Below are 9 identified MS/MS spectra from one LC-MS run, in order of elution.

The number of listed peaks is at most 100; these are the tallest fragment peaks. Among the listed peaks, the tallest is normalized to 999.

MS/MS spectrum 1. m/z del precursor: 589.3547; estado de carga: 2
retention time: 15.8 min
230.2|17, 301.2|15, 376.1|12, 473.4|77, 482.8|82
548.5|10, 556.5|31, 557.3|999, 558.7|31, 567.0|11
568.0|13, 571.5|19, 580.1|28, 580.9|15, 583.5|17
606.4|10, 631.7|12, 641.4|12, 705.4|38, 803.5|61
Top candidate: [TMT6plex]-AM[Oxidation]TGVPK[TMT6plex]
Posterior probability: 0.90
Measured neutral mass: 1176.695 Da
Peaks accounted for: 473.4 (y2), 606.4 (b4), 705.4 (b5)

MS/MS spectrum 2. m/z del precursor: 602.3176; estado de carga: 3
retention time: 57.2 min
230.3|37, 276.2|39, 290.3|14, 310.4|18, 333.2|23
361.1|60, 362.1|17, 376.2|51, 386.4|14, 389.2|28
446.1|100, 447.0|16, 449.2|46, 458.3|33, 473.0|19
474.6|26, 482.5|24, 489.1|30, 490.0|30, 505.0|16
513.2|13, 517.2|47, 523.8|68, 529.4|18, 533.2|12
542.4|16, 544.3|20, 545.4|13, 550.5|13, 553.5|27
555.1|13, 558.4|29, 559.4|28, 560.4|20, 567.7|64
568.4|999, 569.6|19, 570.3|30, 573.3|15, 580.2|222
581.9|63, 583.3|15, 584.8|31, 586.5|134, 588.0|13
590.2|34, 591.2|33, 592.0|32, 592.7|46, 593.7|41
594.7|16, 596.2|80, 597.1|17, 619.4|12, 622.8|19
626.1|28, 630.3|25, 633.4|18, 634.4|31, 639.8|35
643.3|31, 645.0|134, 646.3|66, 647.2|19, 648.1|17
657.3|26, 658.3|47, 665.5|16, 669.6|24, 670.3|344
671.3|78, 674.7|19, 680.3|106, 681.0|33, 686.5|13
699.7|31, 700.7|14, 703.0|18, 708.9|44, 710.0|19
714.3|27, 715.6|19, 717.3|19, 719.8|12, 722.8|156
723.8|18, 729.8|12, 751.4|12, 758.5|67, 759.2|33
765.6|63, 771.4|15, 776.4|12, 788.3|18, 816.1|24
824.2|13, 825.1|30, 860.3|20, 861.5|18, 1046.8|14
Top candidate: [TMT6plex]-QSVVQSGMLEAGVDR
Posterior probability: 0.90
Measured neutral mass: 1803.931 Da
Peaks accounted for: 389.2 (y3), 446.1 (y4), 447.0 (y4 13C), 517.2 (y5), 580.2 (b9 2+), 581.9 (y11 2+), 596.2 (prec-H2O 3+), 643.3 (b4), 645.0 (b10 2+), 646.3 (y6), 647.2 (y6 13C), 680.3 (b11 2+)

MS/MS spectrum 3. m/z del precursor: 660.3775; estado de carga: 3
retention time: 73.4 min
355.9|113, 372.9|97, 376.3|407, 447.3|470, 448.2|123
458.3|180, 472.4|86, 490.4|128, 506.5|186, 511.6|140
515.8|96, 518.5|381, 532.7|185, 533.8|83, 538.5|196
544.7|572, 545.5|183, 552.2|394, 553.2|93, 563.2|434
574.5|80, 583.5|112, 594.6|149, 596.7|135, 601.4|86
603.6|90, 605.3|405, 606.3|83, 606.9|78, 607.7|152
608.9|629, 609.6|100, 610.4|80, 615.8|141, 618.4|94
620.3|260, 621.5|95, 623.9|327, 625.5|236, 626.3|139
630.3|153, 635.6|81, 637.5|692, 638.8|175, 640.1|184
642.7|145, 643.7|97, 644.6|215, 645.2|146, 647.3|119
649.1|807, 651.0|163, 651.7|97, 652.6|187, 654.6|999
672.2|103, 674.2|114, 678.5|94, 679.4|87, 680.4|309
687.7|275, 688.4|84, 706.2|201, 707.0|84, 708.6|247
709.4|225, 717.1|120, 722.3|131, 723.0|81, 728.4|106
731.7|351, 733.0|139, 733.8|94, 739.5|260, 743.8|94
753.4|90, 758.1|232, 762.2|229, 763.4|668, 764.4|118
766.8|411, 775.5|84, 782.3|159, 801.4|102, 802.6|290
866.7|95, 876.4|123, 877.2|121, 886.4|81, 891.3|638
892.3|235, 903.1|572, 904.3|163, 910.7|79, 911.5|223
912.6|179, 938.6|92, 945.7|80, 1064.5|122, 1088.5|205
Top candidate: [TMT6plex]-REPLAFC[Carbamidomethyl]LGTSAAK[TMT6plex]
Posterior probability: 0.99
Measured neutral mass: 1978.111 Da
Peaks accounted for: 376.3 (y1), 447.3 (y2), 448.2 (y2 13C), 518.5 (y3), 552.2 (b7 2+), 605.3 (y4), 606.3 (y4 13C), 608.9 (b8 2+), 637.5 (b9 2+), 654.6 (prec-H2O 3+), 731.7 (b11 2+), 733.0 (y12 2+), 763.4 (y6), 764.4 (y6 13C), 766.8 (b12 2+), 802.6 (b13 2+)

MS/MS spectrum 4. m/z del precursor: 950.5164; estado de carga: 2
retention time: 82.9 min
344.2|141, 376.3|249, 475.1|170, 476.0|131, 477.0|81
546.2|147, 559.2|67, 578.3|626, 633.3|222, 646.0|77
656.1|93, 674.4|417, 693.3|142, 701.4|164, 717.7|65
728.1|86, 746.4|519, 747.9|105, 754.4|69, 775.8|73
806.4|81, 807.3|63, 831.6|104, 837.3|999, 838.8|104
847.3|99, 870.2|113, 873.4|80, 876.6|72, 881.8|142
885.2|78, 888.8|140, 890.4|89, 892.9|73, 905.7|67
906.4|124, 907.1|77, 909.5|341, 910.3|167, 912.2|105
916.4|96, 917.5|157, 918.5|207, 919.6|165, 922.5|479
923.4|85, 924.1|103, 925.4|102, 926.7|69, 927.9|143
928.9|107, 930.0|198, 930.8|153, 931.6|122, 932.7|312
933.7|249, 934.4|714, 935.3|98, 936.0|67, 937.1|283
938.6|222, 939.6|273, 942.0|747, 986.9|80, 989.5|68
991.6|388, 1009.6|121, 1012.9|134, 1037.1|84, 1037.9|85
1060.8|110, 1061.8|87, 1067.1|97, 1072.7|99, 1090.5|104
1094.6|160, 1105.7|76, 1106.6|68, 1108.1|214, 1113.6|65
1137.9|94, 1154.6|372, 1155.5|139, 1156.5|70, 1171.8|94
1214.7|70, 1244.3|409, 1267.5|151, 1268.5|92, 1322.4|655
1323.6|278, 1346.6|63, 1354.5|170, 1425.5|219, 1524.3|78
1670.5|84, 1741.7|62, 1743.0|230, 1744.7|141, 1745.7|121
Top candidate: [TMT6plex]-NMASLYGQLDTTK[TMT6plex]
Posterior probability: 0.99
Measured neutral mass: 1899.018 Da
Peaks accounted for: 344.2 (b1), 376.3 (y1), 475.1 (b2), 546.2 (b3), 578.3 (y3), 633.3 (b4), 693.3 (y4), 746.4 (b5), 806.4 (y5), 909.5 (b6), 916.4 (y6-H2O), 917.5 (y6-NH3), 934.4 (y6), 935.3 (y6 13C), 991.6 (y7), 1094.6 (b8), 1154.6 (y8), 1155.5 (y8 13C), 1267.5 (y9), 1268.5 (y9 13C), 1322.4 (b10), 1323.6 (b10 13C), 1425.5 (y11)

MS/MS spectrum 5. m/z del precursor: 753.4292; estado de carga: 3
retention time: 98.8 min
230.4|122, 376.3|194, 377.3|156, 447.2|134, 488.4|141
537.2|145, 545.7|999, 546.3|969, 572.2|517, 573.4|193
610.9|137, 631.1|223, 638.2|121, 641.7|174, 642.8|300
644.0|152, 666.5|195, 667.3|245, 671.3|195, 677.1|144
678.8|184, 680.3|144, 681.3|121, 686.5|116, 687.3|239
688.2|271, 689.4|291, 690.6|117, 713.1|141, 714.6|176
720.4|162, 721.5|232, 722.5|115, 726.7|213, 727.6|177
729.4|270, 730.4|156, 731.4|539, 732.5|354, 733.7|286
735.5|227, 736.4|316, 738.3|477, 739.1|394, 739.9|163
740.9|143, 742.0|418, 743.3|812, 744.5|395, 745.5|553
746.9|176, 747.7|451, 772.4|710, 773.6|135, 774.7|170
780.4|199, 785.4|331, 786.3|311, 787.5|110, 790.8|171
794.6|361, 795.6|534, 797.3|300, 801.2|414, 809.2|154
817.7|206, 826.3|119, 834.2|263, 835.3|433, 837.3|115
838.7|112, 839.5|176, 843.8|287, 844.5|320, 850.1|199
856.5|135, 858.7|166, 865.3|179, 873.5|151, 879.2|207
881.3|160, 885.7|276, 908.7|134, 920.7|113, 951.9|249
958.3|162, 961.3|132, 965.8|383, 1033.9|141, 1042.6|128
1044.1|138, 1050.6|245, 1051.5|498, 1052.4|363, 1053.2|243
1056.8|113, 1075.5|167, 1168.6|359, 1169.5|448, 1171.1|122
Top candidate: [TMT6plex]-VYTRPEDLGLLTVPATQR
Posterior probability: 0.99
Measured neutral mass: 2257.266 Da
Peaks accounted for: 488.4 (b6 2+), 545.7 (b7 2+), 572.2 (y5), 573.4 (y5 13C), 631.1 (b9 2+), 671.3 (y6), 687.3 (b10 2+), 747.7 (prec-H2O 3+), 772.4 (y7), 773.6 (y7 13C), 794.6 (b12 2+), 965.8 (y17 2+), 1042.6 (b17 2+), 1168.6 (y11)

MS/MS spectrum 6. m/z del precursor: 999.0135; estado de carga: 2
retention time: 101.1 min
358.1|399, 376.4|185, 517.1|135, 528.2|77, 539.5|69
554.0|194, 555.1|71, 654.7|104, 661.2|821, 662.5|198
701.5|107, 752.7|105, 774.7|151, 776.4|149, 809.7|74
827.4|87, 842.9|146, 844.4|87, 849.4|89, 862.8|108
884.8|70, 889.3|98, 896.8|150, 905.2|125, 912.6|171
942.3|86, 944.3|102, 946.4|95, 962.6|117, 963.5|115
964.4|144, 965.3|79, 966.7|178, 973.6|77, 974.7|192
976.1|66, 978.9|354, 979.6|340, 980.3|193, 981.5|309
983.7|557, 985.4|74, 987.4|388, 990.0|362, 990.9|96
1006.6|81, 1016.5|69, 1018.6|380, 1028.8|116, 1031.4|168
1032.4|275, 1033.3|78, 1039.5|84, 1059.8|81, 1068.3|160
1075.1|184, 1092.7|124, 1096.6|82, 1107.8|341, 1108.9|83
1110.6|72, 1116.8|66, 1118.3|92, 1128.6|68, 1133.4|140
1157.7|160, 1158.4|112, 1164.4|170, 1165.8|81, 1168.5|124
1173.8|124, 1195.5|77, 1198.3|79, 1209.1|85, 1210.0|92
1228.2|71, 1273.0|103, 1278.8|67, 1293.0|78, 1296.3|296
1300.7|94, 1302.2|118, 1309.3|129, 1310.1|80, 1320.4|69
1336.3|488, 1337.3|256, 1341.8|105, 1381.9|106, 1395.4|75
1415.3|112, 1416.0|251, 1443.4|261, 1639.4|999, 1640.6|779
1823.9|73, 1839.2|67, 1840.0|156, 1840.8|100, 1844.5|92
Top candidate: [TMT6plex]-QPVFYDELDAASGSLR
Posterior probability: 0.99
Measured neutral mass: 1996.012 Da
Peaks accounted for: 358.1 (b1), 554.0 (b3), 555.1 (b3 13C), 661.2 (y7), 889.3 (y9), 990.0 (prec-H2O 2+), 1018.6 (y10), 1133.4 (y11), 1296.3 (y12), 1336.3 (b9), 1337.3 (b9 13C), 1443.4 (y13), 1639.4 (y15), 1640.6 (y15 13C)

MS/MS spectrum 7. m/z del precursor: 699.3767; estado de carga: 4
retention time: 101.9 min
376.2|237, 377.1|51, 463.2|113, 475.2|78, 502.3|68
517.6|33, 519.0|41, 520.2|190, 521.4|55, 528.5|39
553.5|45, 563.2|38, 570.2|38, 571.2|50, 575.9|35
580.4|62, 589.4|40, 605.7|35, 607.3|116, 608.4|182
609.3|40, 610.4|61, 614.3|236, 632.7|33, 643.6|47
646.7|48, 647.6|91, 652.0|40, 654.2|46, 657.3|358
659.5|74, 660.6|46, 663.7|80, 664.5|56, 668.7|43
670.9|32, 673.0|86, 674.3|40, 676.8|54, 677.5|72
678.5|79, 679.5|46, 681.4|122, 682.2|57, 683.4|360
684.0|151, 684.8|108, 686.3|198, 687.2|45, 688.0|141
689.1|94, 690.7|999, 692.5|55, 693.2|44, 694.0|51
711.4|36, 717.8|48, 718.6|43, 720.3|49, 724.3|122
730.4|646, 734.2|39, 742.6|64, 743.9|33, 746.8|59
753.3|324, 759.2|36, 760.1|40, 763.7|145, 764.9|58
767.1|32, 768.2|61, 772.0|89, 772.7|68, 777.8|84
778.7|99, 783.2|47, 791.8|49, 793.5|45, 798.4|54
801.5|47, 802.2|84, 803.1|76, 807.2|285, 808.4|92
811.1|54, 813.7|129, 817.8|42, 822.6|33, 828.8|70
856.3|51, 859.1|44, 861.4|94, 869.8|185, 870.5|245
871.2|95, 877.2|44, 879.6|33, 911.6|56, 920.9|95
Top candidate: [TMT6plex]-TVC[Carbamidomethyl]TIAAHEGTLAAITFNSSGSK[TMT6plex]
Posterior probability: 0.99
Measured neutral mass: 2793.478 Da
Peaks accounted for: 376.2 (y1), 377.1 (y1 13C), 463.2 (y2), 520.2 (y3), 607.3 (y4), 686.3 (b11 2+), 763.7 (y13 2+), 777.8 (b13 2+), 813.7 (b14 2+), 870.5 (b15 2+), 920.9 (b16 2+)

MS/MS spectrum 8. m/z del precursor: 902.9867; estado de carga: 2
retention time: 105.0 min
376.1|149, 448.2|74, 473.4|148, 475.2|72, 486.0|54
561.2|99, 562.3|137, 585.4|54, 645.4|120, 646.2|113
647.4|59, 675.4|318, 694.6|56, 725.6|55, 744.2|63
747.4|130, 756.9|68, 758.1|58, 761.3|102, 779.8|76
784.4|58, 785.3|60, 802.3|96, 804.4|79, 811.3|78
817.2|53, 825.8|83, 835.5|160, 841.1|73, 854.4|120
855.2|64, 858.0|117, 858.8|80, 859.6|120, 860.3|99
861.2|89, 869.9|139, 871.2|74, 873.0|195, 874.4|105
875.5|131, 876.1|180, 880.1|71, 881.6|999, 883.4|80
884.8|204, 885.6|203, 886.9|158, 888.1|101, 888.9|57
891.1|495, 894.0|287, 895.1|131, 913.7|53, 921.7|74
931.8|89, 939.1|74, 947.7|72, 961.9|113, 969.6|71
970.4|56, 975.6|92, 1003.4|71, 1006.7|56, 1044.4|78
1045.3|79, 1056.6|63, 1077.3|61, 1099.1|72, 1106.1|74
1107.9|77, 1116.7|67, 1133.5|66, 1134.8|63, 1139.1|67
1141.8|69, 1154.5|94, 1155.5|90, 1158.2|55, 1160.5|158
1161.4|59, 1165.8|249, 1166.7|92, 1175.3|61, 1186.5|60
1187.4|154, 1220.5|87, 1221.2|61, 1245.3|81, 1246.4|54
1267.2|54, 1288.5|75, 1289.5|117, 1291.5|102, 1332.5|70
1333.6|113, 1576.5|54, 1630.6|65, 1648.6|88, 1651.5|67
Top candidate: [TMT6plex]-GNLASYPIDELVER
Posterior probability: 0.90
Measured neutral mass: 1803.959 Da
Peaks accounted for: 585.4 (b4), 645.4 (y5), 835.5 (b6), 894.0 (prec-H2O 2+), 1133.5 (y9), 1160.5 (b9), 1161.4 (b9 13C), 1220.5 (y10), 1289.5 (b10), 1291.5 (y11)

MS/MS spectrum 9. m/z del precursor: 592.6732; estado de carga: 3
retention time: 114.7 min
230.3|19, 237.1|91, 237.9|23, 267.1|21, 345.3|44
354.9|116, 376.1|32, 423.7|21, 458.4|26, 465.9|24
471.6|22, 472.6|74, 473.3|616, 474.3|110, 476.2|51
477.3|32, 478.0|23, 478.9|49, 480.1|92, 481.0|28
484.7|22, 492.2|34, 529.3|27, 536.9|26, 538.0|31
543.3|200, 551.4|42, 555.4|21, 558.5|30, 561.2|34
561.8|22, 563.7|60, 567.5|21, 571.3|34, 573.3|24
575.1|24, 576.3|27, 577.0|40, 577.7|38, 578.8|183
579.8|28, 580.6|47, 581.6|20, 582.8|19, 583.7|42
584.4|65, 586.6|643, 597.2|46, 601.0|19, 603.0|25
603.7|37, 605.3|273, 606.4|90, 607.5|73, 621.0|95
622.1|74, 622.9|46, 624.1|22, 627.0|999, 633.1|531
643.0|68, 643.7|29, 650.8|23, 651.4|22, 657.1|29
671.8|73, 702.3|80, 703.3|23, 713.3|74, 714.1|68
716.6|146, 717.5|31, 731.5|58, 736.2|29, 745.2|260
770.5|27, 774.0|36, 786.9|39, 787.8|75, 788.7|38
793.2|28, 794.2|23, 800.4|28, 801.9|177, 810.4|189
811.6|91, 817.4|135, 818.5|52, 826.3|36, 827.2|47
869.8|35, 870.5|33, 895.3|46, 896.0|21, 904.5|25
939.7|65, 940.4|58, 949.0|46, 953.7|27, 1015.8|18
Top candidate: [TMT6plex]-DMIITRPDIGFLR
Posterior probability: 0.99
Measured neutral mass: 1774.998 Da
Peaks accounted for: 345.3 (b1), 476.2 (b2), 480.1 (b6 2+), 492.2 (y4), 605.3 (y5), 606.4 (y5 13C), 702.3 (b4), 703.3 (b4 13C), 716.6 (y12 2+), 745.2 (b11 2+), 801.9 (b12 2+), 817.4 (y7), 818.5 (y7 13C)

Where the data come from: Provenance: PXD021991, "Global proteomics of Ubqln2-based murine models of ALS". Organisms in this study: Homo sapiens and Mus musculus. Experimental condition: material: hippocampus; tmt channels: Ubqln2 knockout and wild type littermates mixed; method: TMT10-plex SPS-MS3, Orbitrap Fusion; fraction: 1. The proteins had been digested by trypsin. How were the ions fragmented? By CID. Fragment m/z values are accurate only to about 0.5.